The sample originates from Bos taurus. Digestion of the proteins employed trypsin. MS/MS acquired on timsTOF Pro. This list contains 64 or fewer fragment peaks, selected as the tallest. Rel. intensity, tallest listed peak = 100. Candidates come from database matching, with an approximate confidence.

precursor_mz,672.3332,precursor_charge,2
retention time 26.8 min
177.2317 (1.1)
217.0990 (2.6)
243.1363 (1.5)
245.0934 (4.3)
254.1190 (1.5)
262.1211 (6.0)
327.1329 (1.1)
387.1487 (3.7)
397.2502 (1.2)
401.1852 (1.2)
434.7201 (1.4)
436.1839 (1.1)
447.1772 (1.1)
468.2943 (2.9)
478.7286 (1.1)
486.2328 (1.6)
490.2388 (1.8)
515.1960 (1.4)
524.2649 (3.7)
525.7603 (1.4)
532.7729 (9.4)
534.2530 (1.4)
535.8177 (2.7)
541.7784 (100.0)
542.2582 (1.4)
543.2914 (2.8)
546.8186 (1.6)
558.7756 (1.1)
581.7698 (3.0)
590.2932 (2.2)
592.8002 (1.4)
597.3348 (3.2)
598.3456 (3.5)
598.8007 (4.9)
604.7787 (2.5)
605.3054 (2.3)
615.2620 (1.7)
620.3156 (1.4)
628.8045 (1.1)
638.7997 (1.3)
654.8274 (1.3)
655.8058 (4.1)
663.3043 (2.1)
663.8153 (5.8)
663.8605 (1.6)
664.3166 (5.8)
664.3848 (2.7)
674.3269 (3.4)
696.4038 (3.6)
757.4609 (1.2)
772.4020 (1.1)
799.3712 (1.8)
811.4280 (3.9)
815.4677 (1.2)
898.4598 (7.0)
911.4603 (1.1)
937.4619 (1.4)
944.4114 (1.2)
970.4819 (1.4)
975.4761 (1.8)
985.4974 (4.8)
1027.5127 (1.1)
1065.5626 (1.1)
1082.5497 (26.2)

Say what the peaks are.
468.29 y4; 597.33 y5; 696.40 y6; 811.43 y7; 898.46 y8; 985.50 y9; 1082.55 y10; 541.78 y10²⁺; 598.80 y11²⁺; 262.12 b2; 532.77 y10-H2O²⁺; 590.29 y11-NH3²⁺; 245.09 b2-NH3; 663.82 precursor-NH3²⁺; 387.15 int(PSSD); 615.26 int(PSSDVE); 664.32 precursor-NH3²⁺ M+1

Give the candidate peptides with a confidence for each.
1) FNPSSDVEALHK (99%)

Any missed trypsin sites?
No.

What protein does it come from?
Annexin A1 (ANXA1, P46193), residues 42 to 53; the same sequence is also encoded elsewhere (other genes: 1).

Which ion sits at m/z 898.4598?
The ion y8 accounts for m/z 898.4598: the last 8 residues (SDVEALHK), charge 1+.

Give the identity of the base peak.
You are looking at y10²⁺ at m/z 541.7784, which corresponds to the last 10 residues (PSSDVEALHK), charge 2+.